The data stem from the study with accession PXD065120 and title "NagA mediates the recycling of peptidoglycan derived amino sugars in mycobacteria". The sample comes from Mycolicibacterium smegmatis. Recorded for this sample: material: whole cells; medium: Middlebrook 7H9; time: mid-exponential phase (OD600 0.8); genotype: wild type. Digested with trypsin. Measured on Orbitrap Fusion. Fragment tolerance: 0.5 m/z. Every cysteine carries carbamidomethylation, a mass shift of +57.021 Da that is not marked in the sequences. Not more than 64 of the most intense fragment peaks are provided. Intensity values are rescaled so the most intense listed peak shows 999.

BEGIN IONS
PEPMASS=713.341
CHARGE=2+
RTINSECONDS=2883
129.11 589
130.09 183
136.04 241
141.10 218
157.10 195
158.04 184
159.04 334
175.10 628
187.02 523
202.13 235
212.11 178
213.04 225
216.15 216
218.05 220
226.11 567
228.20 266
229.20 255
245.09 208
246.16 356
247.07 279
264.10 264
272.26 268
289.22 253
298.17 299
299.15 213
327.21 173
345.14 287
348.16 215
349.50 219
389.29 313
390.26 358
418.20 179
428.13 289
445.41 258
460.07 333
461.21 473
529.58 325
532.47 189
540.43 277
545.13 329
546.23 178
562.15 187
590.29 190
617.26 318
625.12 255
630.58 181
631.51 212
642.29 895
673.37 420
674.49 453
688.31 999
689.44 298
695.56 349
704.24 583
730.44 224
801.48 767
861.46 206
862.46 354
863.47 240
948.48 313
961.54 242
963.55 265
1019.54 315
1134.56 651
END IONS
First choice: QYDAFIAAQENR
Est. probability: 0.99
PTMs: none; Share of listed intensity explained: 35%; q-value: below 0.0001; From protein: Conserved hypothetical alanine and leucine rich protein (MSMEI_2678, I7G7B0); Order not shown by the fragments: Q1-Y2
Peak annotations: 136.04 immonium Y | 157.10 y1-H2O | 175.10 y1 | 264.10 a2 | 289.22 y2 | 418.20 y3 | 460.07 b4-H2O | 461.21 b4-NH3 | 546.23 y4 | 617.26 y5 | 625.12 b5 | 688.31 y6 | 689.44 y6 13C | 704.24 precursor-H2O(2+) | 801.48 y7 | 948.48 y8 | 1019.54 y9 | 1134.56 y10